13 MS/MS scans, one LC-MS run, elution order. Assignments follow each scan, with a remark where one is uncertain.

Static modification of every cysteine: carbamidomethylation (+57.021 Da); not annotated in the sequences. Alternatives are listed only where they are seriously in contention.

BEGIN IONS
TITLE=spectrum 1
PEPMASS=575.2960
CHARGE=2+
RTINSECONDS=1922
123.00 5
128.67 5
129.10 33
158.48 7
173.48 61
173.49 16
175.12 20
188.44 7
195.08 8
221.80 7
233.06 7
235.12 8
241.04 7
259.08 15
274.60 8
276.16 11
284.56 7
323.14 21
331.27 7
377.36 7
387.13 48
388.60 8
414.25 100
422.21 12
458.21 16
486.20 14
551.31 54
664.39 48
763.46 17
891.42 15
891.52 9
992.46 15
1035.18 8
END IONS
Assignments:
y1	175.12
y4	414.25
y5	551.31
y5^2	276.16
y6	664.39
y7	763.46
y8	891.52
b2	259.08
b3	387.13
b4	486.20
b2-CH4SO	195.08
b3-CH4SO	323.14
b4-CH4SO	422.21
a4	458.21
HP internal	235.12
Call: (-17.03)-QM(+15.99)QVLHPAAR
Conf.: very strong, 99%
Mass error: +1.2 ppm
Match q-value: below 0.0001
From protein: T-complex protein 1 subunit delta (CCT4, P50991)
Organism: Homo sapiens

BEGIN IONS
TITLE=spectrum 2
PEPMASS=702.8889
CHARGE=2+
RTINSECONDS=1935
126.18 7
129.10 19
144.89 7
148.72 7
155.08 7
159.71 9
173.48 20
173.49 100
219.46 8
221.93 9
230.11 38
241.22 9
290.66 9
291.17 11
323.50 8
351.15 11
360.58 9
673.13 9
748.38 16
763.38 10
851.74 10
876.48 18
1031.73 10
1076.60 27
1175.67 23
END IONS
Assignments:
y3	291.17
y7	748.38
y8	876.48
y10	1076.60
y11	1175.67
b2	230.11
y1-H2O	129.10
Call: TQVSLKDQITSGK
Conf.: strong, 90%
Mass error: +0.9 ppm
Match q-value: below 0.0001
From protein: Serine/threonine-protein kinase Chk2 (CHEK2, O96017)
Organism: Homo sapiens

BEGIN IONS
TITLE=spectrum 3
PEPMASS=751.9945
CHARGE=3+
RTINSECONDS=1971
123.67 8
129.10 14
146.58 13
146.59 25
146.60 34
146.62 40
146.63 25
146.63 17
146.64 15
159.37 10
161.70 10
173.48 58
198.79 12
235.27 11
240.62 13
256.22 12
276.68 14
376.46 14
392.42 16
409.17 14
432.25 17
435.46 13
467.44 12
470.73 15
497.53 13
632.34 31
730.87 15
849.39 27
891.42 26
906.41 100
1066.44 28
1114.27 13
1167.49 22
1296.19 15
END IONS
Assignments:
y4	432.25
y6	632.34
y8	849.39
y9	906.41
y10	1066.44
y11	1167.49
b8^2	470.73
Call: PKHEFSVDM(+15.99)TCGGCAEAVSR
Conf.: strong, 90%
Mass error: +0.2 ppm
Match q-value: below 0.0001
From protein: Copper transport protein ATOX1 (ATOX1, O00244)
Organism: Homo sapiens

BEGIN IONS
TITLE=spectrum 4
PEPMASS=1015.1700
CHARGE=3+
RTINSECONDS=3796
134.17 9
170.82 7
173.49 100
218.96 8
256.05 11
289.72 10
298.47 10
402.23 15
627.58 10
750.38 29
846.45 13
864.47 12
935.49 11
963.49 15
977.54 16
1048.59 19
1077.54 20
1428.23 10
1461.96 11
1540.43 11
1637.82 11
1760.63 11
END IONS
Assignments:
y4	402.23
y7	750.38
y9	963.49
y10	1077.54
b8	864.47
b9	977.54
b10	1048.59
b16	1637.82
b8-H2O	846.45
Call: HGIILNSEIATNGETSDTLNNVGYQGPTK
Conf.: strong, 90%
Mass error: -0.4 ppm
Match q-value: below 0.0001
From protein: Leucine-rich repeat flightless-interacting protein 1 (LRRFIP1, Q32MZ4)
Organism: Homo sapiens

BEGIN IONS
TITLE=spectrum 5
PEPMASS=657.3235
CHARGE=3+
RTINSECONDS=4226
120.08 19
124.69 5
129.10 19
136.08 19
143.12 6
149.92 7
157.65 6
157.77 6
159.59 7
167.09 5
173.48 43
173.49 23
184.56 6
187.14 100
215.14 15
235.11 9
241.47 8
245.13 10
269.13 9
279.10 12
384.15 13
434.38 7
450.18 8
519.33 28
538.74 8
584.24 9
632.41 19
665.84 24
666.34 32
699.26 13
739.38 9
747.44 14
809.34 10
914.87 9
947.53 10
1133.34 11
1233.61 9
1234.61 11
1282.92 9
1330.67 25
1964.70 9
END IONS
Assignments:
y4	519.33
y5	632.41
y6	747.44
y8	947.53
y11	1233.61
y12	1330.67
y12^2	665.84
y13^2	739.38
b2	215.14
y1-H2O	129.10
a2	187.14
FP internal	245.13
PGN internal	269.13
YD internal	279.10
PGND internal	384.15
PGNDAE internal	584.24
immonium F	120.08
immonium Y	136.08
y12^2 13C	666.34
y11 13C	1234.61
Call: TLYDFPGNDAEDLPFKK
Conf.: very strong, 99%
Mass error: +0.9 ppm
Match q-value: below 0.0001
From protein: Crk-like protein (CRKL, P46109)
Organism: Homo sapiens

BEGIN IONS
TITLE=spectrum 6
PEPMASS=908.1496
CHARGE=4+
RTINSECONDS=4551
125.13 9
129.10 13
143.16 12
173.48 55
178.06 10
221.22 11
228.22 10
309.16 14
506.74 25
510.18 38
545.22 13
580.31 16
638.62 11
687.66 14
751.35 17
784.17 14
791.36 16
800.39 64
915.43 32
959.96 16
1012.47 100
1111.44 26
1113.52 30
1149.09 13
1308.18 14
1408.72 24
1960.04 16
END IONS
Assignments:
y4	580.31
y6	800.39
y7	915.43
y8	1012.47
y8^2	506.74
y9	1113.52
y12	1408.72
b7	791.36
PCHD internal	510.18
Call: DAVKDFDCCCLSLQPCHDPVVTPDGYLYER
Conf.: strong, 90%
Mass error: -1.1 ppm
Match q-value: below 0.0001
From protein: Nitric oxide synthase-interacting protein (NOSIP, Q9Y314)
Organism: Homo sapiens

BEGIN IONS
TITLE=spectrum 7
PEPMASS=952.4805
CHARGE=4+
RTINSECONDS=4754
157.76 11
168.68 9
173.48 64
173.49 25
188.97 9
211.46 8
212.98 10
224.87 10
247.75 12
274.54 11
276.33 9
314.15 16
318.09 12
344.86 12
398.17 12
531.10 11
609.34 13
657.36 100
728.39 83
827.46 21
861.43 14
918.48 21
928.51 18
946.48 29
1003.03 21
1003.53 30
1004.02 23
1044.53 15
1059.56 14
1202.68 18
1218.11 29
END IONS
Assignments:
y6	657.36
y7	728.39
y8	827.46
y9	928.51
b3	314.15
b15^2	861.43
b17^2	946.48
b18^2	1003.03
b19^2	1059.56
b22^2	1218.11
b6-CH4SO	609.34
SDD internal	318.09
PGEN internal	398.17
b18^2 13C	1003.53
Call: GQQLVM(+15.99)MPNKHNVEVLGILSDDVETDTVAPGENLK
Conf.: weak, 45%
Runners-up: GQQLVMM(+15.99)PNKHNVEVLGILSDDVETDTVAPGENLK (weak, 45%)
From protein: Eukaryotic peptide chain release factor GTP-binding subunit ERF3A (GSPT1, P15170)
Organism: Homo sapiens

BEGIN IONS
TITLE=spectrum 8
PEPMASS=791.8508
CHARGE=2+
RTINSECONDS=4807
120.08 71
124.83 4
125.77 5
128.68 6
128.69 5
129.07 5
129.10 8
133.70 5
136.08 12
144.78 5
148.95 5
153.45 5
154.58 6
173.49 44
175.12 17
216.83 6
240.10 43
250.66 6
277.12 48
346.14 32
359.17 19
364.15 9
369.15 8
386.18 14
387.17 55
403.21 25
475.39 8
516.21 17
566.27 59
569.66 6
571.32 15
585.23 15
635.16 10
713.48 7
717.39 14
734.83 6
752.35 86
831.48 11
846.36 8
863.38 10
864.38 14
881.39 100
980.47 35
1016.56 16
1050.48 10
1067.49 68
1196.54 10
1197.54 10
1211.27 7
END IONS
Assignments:
y1	175.12
y3	403.21
y4	566.27
y5	752.35
y6	881.39
y7	980.47
y8	1067.49
y9	1196.54
b2	240.10
b3	387.17
b4	516.21
y3-NH3	386.18
y6-H2O	863.38
b3-H2O	369.15
b5-H2O	585.23
a3	359.17
FE internal	277.12
FES-H2O internal	346.14
FES internal	364.15
immonium F	120.08
immonium Y	136.08
y9 13C	1197.54
Call: (-17.03)-QQFESVEWYNNR
Conf.: very strong, 99%
Mass error: +1.4 ppm
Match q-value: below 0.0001
From protein: Endoribonuclease Dicer (DICER1, Q9UPY3)
Organism: Homo sapiens

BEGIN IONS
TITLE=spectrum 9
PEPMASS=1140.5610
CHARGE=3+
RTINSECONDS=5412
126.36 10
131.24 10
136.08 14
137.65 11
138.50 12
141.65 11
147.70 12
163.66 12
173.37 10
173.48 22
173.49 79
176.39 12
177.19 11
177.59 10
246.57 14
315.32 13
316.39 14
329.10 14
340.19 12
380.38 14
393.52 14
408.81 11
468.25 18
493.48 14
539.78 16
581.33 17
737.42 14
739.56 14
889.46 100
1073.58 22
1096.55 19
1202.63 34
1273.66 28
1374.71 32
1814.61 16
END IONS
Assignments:
y8	889.46
y10	1073.58
y11	1202.63
y12	1273.66
y13	1374.71
b3	340.19
b5	581.33
b7	737.42
b10	1096.55
PELQ internal	468.25
immonium Y	136.08
Call: LPELQGVETELCYNVNWTAEALPSAEETKK
Conf.: strong, 90%
Mass error: +0.3 ppm
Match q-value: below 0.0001
From protein: Phosphoribosylformylglycinamidine synthase (PFAS, O15067)
Organism: Homo sapiens

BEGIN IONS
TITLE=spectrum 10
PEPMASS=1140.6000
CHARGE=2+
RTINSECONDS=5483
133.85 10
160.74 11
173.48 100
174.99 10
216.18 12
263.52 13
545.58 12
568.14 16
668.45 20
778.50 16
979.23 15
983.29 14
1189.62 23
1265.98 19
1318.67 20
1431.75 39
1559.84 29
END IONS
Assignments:
y6	668.45
y10	1189.62
y11	1318.67
y12	1431.75
y13	1559.84
Call: ETPFVFKLEDYQDAVIIPR
Conf.: strong, 90%
Mass error: +0.7 ppm
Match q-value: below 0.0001
From protein: Endoribonuclease Dicer (DICER1, Q9UPY3)
Organism: Homo sapiens

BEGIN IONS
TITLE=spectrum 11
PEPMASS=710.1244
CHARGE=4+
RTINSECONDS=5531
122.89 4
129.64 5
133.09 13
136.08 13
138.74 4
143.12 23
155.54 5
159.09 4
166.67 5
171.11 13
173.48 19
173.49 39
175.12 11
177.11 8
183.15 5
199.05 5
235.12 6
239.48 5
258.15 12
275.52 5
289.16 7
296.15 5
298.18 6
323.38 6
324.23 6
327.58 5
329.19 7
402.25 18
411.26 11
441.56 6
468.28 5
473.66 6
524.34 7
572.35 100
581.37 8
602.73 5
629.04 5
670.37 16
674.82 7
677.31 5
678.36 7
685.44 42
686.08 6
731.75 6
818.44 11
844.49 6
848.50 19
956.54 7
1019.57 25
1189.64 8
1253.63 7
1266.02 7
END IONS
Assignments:
y1	175.12
y2	289.16
y3	402.25
y5	572.35
y6	685.44
y7	848.50
y9	1019.57
y11	1253.63
b2	171.11
b3	258.15
b5	468.28
b6	581.37
y11-CH4SO	1189.64
a2	143.12
SPL internal	298.18
PLL internal	324.23
SPLL internal	411.26
immonium Y	136.08
Call: AVSPLLLTTTNSSEGLSM(+15.99)GNYIGLINR
Conf.: strong, 90%
Mass error: +1.6 ppm
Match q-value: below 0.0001
From protein: Interferon-induced, double-stranded RNA-activated protein kinase (EIF2AK2, P19525)
Organism: Homo sapiens

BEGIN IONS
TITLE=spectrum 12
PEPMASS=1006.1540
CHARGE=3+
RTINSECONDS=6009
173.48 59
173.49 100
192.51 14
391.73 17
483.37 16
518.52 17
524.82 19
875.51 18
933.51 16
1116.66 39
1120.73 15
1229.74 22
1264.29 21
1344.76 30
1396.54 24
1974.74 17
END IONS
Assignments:
y8	875.51
y11	1116.66
y12	1229.74
y13	1344.76
b12	1396.54
Call: NCGSFTREEADEYIDIGALNGIFVLGR
Conf.: weak, 60%

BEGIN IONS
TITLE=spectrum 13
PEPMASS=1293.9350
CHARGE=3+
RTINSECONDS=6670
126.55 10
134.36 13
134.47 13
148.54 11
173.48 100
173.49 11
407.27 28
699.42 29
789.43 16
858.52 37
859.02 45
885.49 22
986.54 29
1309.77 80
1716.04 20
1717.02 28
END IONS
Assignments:
y6	699.42
y7	885.49
y8	986.54
y11	1309.77
y15	1716.04
y15^2	858.52
PPVL internal	407.27
y15^2 13C	859.02
Call: DNM(+15.99)EEDNVEESEEEGPWEPPVLPILTWPVLQSR
Conf.: weak, 60%

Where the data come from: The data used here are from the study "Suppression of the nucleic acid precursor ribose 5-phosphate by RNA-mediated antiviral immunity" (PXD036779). Species of origin: Homo sapiens. Conditions of this sample: strain: HEK293 (PKR suppressed); material: cells; time: 48 h after transfection; extract: GFP-Trap pull-down, tryptic digest. Digestion protease: trypsin. Instrument used: Orbitrap Fusion.